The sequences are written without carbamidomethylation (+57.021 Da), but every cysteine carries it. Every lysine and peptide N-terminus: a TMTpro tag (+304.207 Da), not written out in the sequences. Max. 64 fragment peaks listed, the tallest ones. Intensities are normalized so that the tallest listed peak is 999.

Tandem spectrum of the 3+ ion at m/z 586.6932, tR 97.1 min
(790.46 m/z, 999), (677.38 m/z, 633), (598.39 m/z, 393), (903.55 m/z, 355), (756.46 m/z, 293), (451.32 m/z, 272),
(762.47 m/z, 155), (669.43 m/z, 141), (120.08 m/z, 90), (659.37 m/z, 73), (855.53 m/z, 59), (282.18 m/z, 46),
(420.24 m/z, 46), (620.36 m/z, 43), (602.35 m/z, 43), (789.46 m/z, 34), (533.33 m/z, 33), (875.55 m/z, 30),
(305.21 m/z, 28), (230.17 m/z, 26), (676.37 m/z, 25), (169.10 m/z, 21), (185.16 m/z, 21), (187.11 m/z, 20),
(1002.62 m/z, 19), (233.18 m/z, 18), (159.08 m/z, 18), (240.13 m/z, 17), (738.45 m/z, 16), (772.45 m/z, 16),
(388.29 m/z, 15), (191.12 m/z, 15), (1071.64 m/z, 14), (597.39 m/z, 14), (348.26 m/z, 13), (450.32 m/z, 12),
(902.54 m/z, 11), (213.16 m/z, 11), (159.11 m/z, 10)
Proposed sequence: DLSGLLVSAFK [99%]
PTMs: only the fixed ones | Calculated mass: 1757.0584 Da | Bond coverage: 10 of 10 | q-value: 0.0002 | Observed mass: 1757.058 Da
Assignments:
- b5, 790.46
- b4, 677.38
- y2, 598.39
- b6, 903.55
- y4, 756.46
- y1, 451.32
- a5, 762.47
- y3, 669.43
- imm. F, 120.08
- b4-H2O, 659.37
- y5, 855.53
- b1, 420.24
- b3, 620.36
- b3-H2O, 602.35
- b2, 533.33
- a6, 875.55
- intact tag, 305.21
- internal VS-H2O, 169.10
- internal LV-CO, 185.16
- internal VS, 187.11
- b7, 1002.62
- internal SA, 159.08
- y4-H2O, 738.45
- b5-H2O, 772.45
- b8-H2O, 1071.64
- internal LV, 213.16
- internal VS-CO, 159.11

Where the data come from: Material from Rattus norvegicus was analysed. Recorded for this sample: material: hippocampus; time: aged (70 weeks old at start); tmt mix: ethanol gavage and water gavage rats; fraction: 21. enzyme=trypsin. Source instrument: Q Exactive HF.